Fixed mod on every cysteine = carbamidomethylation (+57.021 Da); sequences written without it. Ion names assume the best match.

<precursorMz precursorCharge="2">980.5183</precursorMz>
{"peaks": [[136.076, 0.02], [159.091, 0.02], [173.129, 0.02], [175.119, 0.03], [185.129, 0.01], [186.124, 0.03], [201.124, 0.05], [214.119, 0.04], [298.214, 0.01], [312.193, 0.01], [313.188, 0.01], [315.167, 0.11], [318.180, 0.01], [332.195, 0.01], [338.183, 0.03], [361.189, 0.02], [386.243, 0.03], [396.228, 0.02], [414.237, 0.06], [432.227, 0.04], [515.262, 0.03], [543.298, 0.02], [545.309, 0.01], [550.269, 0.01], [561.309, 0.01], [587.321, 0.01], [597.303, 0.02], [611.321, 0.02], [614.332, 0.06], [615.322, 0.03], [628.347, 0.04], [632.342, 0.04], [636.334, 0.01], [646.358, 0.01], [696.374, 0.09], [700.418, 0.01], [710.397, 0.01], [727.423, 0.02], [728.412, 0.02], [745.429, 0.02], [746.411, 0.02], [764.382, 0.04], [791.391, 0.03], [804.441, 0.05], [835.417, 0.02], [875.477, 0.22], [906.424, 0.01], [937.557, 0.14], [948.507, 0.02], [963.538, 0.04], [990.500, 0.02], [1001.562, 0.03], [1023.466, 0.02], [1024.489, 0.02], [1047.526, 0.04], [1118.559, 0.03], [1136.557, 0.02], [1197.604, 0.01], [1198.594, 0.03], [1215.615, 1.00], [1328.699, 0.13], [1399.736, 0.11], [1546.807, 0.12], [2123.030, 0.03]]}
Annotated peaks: y1 +R at 175.119 | y7 at 804.441 | y8 +A at 875.477 | y9 +D at 990.500 | y10 +G at 1047.526 | y11 +A at 1118.559 | y12 +P at 1215.615 | y13 +L at 1328.699 | y14 +A at 1399.736 | y15 +F at 1546.807 | b2 +TV at 201.124 | b3 +N at 315.167 | b4 +V at 414.237 | b5 +F at 561.309 | b6 +A at 632.342 | b7 +L at 745.429 | y10-H2O++ at 515.262 | y12-H2O at 1197.604 | y12-NH3 at 1198.594 | b4-H2O at 396.228 | b5-H2O at 543.298 | b6-H2O at 614.332 | b6-NH3 at 615.322 | b7-H2O at 727.423 | a2 at 173.129 | a4 at 386.243 | int(AL) at 185.129 | int(VN-CO) at 186.124 | int(VN) at 214.119 | int(VNV) at 313.188 | int(VFA) at 318.180 | int(NVF) at 361.189 | int(NVFA) at 432.227
Peptide matches:
1. TVNVFALPAGDAPAFNISR (0.99)
Formula: C89H138N24O26; Cleavages seen: 12 of 18; Species: Enterobacter cloacae; Measured neutral mass: 1959.022 Da; Residues whose order the peaks leave open: T1-V2, P13-S18

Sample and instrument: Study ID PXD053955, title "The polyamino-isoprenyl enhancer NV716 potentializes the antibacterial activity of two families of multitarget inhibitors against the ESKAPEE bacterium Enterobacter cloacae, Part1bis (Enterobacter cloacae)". This one is from Enterobacter cloacae. Sample details: strain: ATCC 23355; material: cell lysate; extract: streptavidin enrichment of click-labelled proteins. Proteins were cut into peptides with trypsin. The instrument used was Q Exactive Plus. Fragment m/z values are singly charged equivalents where a charge could be assigned, and as recorded otherwise.